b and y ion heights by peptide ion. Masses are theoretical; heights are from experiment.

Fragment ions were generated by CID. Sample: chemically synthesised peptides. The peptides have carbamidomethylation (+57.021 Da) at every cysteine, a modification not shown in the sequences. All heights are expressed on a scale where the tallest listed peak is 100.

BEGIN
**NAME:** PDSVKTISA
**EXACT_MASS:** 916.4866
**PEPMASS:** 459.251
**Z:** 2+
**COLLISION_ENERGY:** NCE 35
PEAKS
177.087[33] "y2"
213.087[44] "b2"
260.160[1] "y5(2+)"
264.145[1] "b5(2+)"
290.171[4] "y3"
300.119[14] "b3"
309.695[1] "y6(2+)"
353.211[11] "y7(2+)"
371.211[18] "b7(2+)"
391.219[16] "y4"
399.187[16] "b4"
410.724[1] "y8(2+)"
414.727[31] "b8(2+)"
519.314[36] "y5"
527.282[12] "b5"
618.382[18] "y6"
628.330[6] "b6"
705.414[100] "y7"
741.414[45] "b7"
820.441[39] "y8"
828.446[9] "b8"
END

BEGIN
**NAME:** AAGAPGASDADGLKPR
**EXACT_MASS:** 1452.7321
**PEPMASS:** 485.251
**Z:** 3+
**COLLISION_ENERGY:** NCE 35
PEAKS
143.081[1] "b2"
175.119[1] "y1"
200.103[4] "b3"
271.140[11] "b4"
272.172[2] "y2"
285.690[1] "y5(2+)"
343.203[1] "y6(2+)"
368.193[1] "b5"
378.722[1] "y7(2+)"
400.267[1] "y3"
425.214[1] "b6"
436.235[1] "y8(2+)"
496.251[1] "b7"
513.351[1] "y4"
515.270[1] "y10(2+)"
543.781[1] "y11(2+)"
570.372[1] "y5"
583.283[1] "b8"
592.307[100] "y12(2+)"
627.826[1] "y13(2+)"
640.318[1] "b15(2+)"
656.336[32] "y14(2+)"
685.399[1] "y6"
691.855[1] "y15(2+)"
698.310[1] "b9"
756.436[1] "y7"
769.348[1] "b10"
871.463[1] "y8"
884.374[1] "b11"
941.396[1] "b12"
958.495[1] "y9"
1029.532[1] "y10"
1054.480[1] "b13"
1183.607[1] "y12"
END

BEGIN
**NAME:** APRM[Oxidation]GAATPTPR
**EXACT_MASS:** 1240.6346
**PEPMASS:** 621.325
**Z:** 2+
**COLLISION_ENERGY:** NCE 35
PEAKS
175.119[1] "y1"
272.172[9] "y2"
325.198[8] "b3"
336.168[3] "b7(2+)"
357.201[1] "y7(2+)"
373.219[1] "y3"
435.219[4] "b9(2+)"
459.229[2] "y9(2+)"
470.272[28] "y4"
472.234[4] "b4"
485.742[6] "b10(2+)"
529.255[5] "b5"
534.269[4] "b11(2+)"
537.280[55] "y10(2+)"
571.320[20] "y5"
585.806[14] "y11(2+)"
600.292[100] "b6"
642.357[9] "y6"
671.329[9] "b7"
713.394[5] "y7"
770.416[13] "y8"
772.377[18] "b8"
869.430[1] "b9"
917.451[34] "y9"
970.477[27] "b10"
1067.530[4] "b11"
1073.552[3] "y10"
END

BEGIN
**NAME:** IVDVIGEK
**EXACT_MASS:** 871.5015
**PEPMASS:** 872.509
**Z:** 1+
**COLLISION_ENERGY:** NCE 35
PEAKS
276.155[3] "y2"
328.187[50] "b3"
333.177[57] "y3"
427.255[58] "b4"
446.261[81] "y4"
540.339[30] "b5"
545.329[100] "y5"
597.361[18] "b6"
660.356[70] "y6"
726.403[59] "b7"
759.425[12] "y7"
END

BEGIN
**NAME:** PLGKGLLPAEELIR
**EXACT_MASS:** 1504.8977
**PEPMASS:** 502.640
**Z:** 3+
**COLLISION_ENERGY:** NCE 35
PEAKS
175.119[2] "y1"
201.147[1] "y3(2+)"
211.144[3] "b2"
227.145[1] "b5(2+)"
265.668[1] "y4(2+)"
268.166[1] "b3"
288.203[4] "y2"
330.190[1] "y5(2+)"
340.229[10] "b7(2+)"
365.708[1] "y6(2+)"
388.755[6] "b8(2+)"
396.261[4] "b4"
401.287[6] "y3"
414.235[100] "y7(2+)"
424.274[7] "b9(2+)"
453.282[1] "b5"
470.777[4] "y8(2+)"
488.795[8] "b10(2+)"
530.330[12] "y4"
553.316[4] "b11(2+)"
555.830[1] "y10(2+)"
566.366[4] "b6"
609.858[1] "b12(2+)"
619.877[1] "y11(2+)"
648.388[25] "y12(2+)"
659.372[18] "y5"
666.400[1] "b13(2+)"
679.450[37] "b7"
704.930[11] "y13(2+)"
730.409[11] "y6"
776.503[1] "b8"
827.462[23] "y7"
847.540[2] "b9"
940.546[1] "y8"
976.583[1] "b10"
1053.630[1] "y9"
1105.625[1] "b11"
1110.652[1] "y10"
1218.709[1] "b12"
END

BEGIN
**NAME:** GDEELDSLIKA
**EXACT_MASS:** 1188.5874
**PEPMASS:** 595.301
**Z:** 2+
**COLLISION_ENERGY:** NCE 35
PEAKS
173.056[1] "b2"
218.150[36] "y2"
266.179[1] "y5(2+)"
302.098[3] "b3"
331.234[7] "y3"
380.234[1] "y7(2+)"
431.141[9] "b4"
444.318[4] "y4"
509.277[8] "y9(2+)"
531.350[9] "y5"
544.225[27] "b5"
550.777[35] "b10(2+)"
566.790[2] "y10(2+)"
646.377[19] "y6"
659.252[19] "b6"
746.284[6] "b7"
759.461[13] "y7"
859.368[12] "b8"
888.504[7] "y8"
972.452[100] "b9"
1017.546[2] "y9"
1100.547[1] "b10"
END

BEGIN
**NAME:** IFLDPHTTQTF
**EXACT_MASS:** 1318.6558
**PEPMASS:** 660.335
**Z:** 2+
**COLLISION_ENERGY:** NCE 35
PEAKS
261.160[52] "b2"
267.134[18] "y2"
362.195[1] "b6(2+)"
374.244[16] "b3"
395.193[4] "y3"
416.203[1] "y7(2+)"
489.271[59] "b4"
496.240[8] "y4"
527.272[6] "b9(2+)"
530.259[20] "y9(2+)"
577.796[64] "b10(2+)"
586.324[8] "b5"
597.288[5] "y5"
603.793[21] "y10(2+)"
723.382[7] "b6"
734.347[5] "y6"
824.430[8] "b7"
831.400[100] "y7"
925.478[8] "b8"
946.427[46] "y8"
1053.536[32] "b9"
1059.510[99] "y9"
1154.584[7] "b10"
1206.579[4] "y10"
END

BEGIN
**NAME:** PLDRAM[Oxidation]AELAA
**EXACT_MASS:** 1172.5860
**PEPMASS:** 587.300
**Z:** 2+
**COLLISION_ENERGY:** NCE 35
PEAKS
211.144[1] "b2"
274.176[2] "y3"
277.158[1] "b5(2+)"
326.171[3] "b3"
350.676[2] "b6(2+)"
386.195[2] "b7(2+)"
403.219[2] "y4"
424.718[1] "y8(2+)"
450.716[21] "b8(2+)"
474.256[2] "y5"
482.232[2] "y9(2+)"
482.272[2] "b4"
507.258[80] "b9(2+)"
538.774[1] "y10(2+)"
542.776[100] "b10(2+)"
553.309[2] "b5"
621.291[1] "y6"
692.328[1] "y7"
700.345[7] "b6"
771.382[5] "b7"
848.429[1] "y8"
900.424[13] "b8"
963.456[2] "y9"
1013.508[9] "b9"
1084.546[1] "b10"
END

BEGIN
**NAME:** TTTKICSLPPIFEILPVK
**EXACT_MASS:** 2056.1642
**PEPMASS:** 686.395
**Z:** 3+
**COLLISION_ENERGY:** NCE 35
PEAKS
203.103[1] "b2"
246.181[1] "y2"
273.168[1] "b5(2+)"
285.205[1] "y5(2+)"
304.150[1] "b3"
343.234[3] "y3"
353.184[1] "b6(2+)"
396.700[1] "b7(2+)"
423.260[1] "y7(2+)"
432.245[1] "b4"
453.242[4] "b8(2+)"
456.318[3] "y4"
528.329[2] "y9(2+)"
545.329[1] "b5"
550.294[4] "b10(2+)"
569.402[2] "y5"
576.855[100] "y10(2+)"
606.836[4] "b11(2+)"
633.397[3] "y11(2+)"
676.913[22] "y12(2+)"
680.371[1] "b12(2+)"
698.445[2] "y6"
744.892[2] "b13(2+)"
756.928[2] "y13(2+)"
792.392[5] "b7"
801.434[2] "b14(2+)"
813.470[1] "y14(2+)"
845.513[4] "y7"
857.976[7] "b15(2+)"
877.518[1] "y15(2+)"
905.476[32] "b8"
906.502[13] "b16(2+)"
928.042[3] "y16(2+)"
956.037[1] "b17(2+)"
958.597[1] "y8"
978.566[1] "y17(2+)"
1002.529[1] "b9"
1055.650[7] "y9"
1099.582[1] "b10"
1152.703[9] "y10"
1212.666[1] "b11"
1265.787[1] "y11"
1359.734[1] "b12"
1512.849[1] "y13"
1601.861[1] "b14"
END

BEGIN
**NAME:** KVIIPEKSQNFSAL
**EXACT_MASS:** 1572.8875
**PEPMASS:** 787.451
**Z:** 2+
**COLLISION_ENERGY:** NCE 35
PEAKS
228.171[1] "b2"
290.171[1] "y3"
341.255[6] "b3"
437.239[4] "y4"
454.339[47] "b4"
512.313[1] "b9(2+)"
551.282[3] "y5"
551.392[3] "b5"
560.785[2] "y10(2+)"
569.335[1] "b10(2+)"
617.327[1] "y11(2+)"
642.869[5] "b11(2+)"
673.869[1] "y12(2+)"
679.341[1] "y6"
680.434[4] "b6"
686.385[7] "b12(2+)"
721.904[21] "b13(2+)"
723.404[1] "y13(2+)"
766.373[2] "y7"
808.529[4] "b7"
894.468[4] "y8"
895.561[3] "b8"
1023.511[4] "y9"
1023.620[4] "b9"
1120.563[100] "y10"
1137.663[3] "b10"
1233.647[13] "y11"
1284.731[1] "b11"
1346.731[10] "y12"
1371.763[1] "b12"
1445.800[4] "y13"
END